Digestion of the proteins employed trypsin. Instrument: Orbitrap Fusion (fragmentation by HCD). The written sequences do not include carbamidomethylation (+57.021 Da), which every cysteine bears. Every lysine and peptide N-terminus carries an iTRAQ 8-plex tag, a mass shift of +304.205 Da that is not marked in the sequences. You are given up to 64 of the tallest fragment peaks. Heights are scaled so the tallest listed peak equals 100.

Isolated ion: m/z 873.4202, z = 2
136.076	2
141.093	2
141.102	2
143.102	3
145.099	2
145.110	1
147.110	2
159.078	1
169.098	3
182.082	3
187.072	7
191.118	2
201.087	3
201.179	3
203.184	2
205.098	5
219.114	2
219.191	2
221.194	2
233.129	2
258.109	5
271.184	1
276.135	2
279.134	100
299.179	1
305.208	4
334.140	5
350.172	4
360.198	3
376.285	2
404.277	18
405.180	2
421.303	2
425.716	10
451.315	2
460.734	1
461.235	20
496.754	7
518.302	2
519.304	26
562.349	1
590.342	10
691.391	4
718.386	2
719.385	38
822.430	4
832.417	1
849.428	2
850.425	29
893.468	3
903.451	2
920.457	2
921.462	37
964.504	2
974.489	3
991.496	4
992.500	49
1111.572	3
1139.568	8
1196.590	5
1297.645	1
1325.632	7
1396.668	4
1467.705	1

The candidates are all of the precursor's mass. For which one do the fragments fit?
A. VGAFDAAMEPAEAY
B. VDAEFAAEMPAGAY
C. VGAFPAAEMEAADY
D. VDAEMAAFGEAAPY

D, peptide VDAEMAAFGEAAPY.

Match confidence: 99%
Peak assignments:
y1+	182.082
y2+	279.134
y3+	350.172
b1+	404.277
b2+	519.304
b3+	590.342
b4+	719.385
b5+	850.425
b6+	921.462
b7+	992.500
b8+	1139.568
b9+	1196.590
b10+	1325.632
b11+	1396.668
b12+	1467.705
b5-H2O+	832.417
b6-H2O+	903.451
b7-H2O+	974.489
a1+	376.285
a3+	562.349
a4+	691.391
a5+	822.430
a6+	893.468
a7+	964.504
a8+	1111.572
int AP-CO	141.102
int AP	169.098
int DA	187.072
int AF-CO	191.118
int AE	201.087
int FG	205.098
int AF	219.114
int GEA	258.109
int AFG	276.135
int FGE	334.140
imm. Y	136.076